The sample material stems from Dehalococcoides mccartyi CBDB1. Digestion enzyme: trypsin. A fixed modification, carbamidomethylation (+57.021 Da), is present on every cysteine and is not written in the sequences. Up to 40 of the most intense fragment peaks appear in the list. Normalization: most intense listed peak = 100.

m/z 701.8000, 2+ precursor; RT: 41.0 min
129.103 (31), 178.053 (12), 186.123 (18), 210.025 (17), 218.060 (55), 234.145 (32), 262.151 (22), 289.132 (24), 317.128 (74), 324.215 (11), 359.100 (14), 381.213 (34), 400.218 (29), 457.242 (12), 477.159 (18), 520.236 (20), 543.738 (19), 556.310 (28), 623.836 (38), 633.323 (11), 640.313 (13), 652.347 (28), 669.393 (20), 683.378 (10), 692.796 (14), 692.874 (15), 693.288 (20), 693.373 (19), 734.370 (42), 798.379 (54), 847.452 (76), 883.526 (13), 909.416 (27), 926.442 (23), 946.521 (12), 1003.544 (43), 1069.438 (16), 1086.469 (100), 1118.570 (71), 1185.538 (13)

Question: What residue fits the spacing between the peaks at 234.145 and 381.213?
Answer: Between the peaks lies a gap of 147.068, matching phenylalanine (F), for which the residue mass is 147.068.

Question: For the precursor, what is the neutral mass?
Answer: Neutral mass: 1401.585 Da; formula: (m/z − 1.00728) × 2.

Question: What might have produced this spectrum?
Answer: CGVCQGTCVFSK
Estimated confidence: very strong
Alternatives: none

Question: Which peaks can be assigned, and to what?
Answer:
m/z 129.10: y1-H2O
m/z 218.06: b2
m/z 234.15: y2
m/z 289.13: a3
m/z 317.13: b3
m/z 381.21: y3
m/z 477.16: b4
m/z 543.74: y9++
m/z 640.31: y5
m/z 692.80: p-H2O++
m/z 693.29: p-NH3++
m/z 798.38: y7
m/z 909.42: y8-NH3
m/z 926.44: y8
m/z 1069.44: y9-NH3
m/z 1086.47: y9
m/z 1185.54: y10

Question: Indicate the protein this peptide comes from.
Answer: Reductive dehalogenase (DA01_08075, A0A0V8LXD7), residues 424 to 435 (shared; other genes: 1).

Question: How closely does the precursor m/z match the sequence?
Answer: Error in ppm: +1.1 (calculated m/z 701.7992).

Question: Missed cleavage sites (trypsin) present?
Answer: No.

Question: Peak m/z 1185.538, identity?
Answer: mz=1185.538; ion=y10; description=the last 10 residues (VCQGTCVFSK), charge 1+